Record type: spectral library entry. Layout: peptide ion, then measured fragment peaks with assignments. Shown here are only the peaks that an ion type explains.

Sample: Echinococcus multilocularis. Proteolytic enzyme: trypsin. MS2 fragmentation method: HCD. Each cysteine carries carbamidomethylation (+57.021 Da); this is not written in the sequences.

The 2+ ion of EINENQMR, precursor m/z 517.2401
84.0451	23	imm(E-H2O)
86.0971	51	imm(L/I)
87.0559	20	imm(N)
101.0714	5	imm(Q)
102.0555	24	a1
112.0873	6	imm(R-NH3)
175.1194	39	y1
215.1391	100	a2
216.0975	6	internal NE-CO
225.1232	17	b2-H2O
226.0819	12	internal NE-H2O
243.1086	5	internal NQ
243.1340	7	b2
244.0929	11	internal NE
306.1608	16	y2
339.1656	13	b3-H2O
417.1935	7	y3-NH3
434.2166	17	y3
531.2327	12	y4-NH3
548.2616	46	y4
659.2939	8	y5-H2O
660.2834	7	y5-NH3
677.3042	29	y5
791.3459	70	y6
Chance of being right: 99%

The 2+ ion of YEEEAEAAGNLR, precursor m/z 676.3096
102.0555	9	imm(E)
136.0757	100	imm(Y)
175.1188	16	y1
201.0870	13	internal EA
231.0972	6	internal EE-CO
241.0816	17	internal EE-H2O
259.0922	18	internal EE
265.1181	76	a2
272.1244	4	internal AEA
288.2036	5	y2
293.1129	52	b2
312.1184	13	internal EEA-H2O
330.1292	10	internal EEA
370.1237	5	internal EEE-H2O
388.1337	5	internal EEE
394.1593	3	a3
402.2448	3	y3
422.1553	12	b3
459.2674	26	y4
530.3049	33	y5
584.3179	3	y6-NH3
601.3417	52	y6
712.3763	4	y7-H2O
730.3843	38	y7
801.4210	46	y8
912.4480	5	y9-H2O
930.4630	30	y9
1041.4894	7	y10-H2O
1059.5066	40	y10
1188.5413	4	y11
Chance of being right: 99%

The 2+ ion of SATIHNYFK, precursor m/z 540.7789
84.0815	9	imm(K-NH3)
86.0972	8	imm(L/I)
87.0560	4	imm(N)
110.0718	100	imm(H)
120.0809	9	imm(F)
129.1027	12	y1-H2O
130.0861	6	y1-NH3
131.0817	18	a2
136.0758	6	imm(Y)
147.1127	10	y1
159.0766	10	b2
242.1132	7	b3-H2O
252.1085	6	internal HN
260.1244	6	b3
294.1815	6	y2
354.6766	6	y5++
571.2838	6	y4
708.3465	9	y5
Chance of being right: 99%

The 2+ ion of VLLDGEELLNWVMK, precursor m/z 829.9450
129.1025	14	y1-H2O
130.0868	7	y1-NH3
147.1127	14	y1
159.0920	10	imm(W)
185.1650	100	a2
187.0714	8	internal GE
199.1809	11	internal LL-CO
201.1234	10	internal LD-CO
213.1599	84	b2
227.1750	7	internal LL
229.1186	11	internal LD
278.1533	23	y2
286.1377	9	internal LDG
301.1297	7	internal NW
302.0977	9	internal DGE
341.2183	5	internal LLN
342.2019	8	internal LLD
377.2212	12	y3
400.1978	8	internal NWV
414.2150	6	internal LNW
431.1429	6	internal DGEE
563.3008	15	y4
677.3438	19	y5
790.4286	18	y6
903.5159	14	y7
1032.5526	13	y8
1161.5862	4	y9
1218.6147	15	y10
1333.6414	19	y11
1446.7209	9	y12
Chance of being right: 99%

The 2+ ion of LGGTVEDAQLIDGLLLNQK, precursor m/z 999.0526
147.1130	38	y1
171.1129	28	b2
187.0719	28	internal DA
201.1233	30	internal TV
216.0986	29	internal GGT
228.1347	41	b3
258.1454	41	y2-NH3
275.1717	29	y2
286.1403	38	internal IDG
311.1719	79	b4-H2O
315.1669	32	internal GGTV
329.1820	37	b4
372.1895	41	y3-NH3
389.2146	91	y3
410.2384	37	b5-H2O
502.2974	82	y4
615.3829	74	y5
785.4913	88	y7
900.5186	100	y8
1013.6013	82	y9
1126.6858	65	y10
Chance of being right: 99%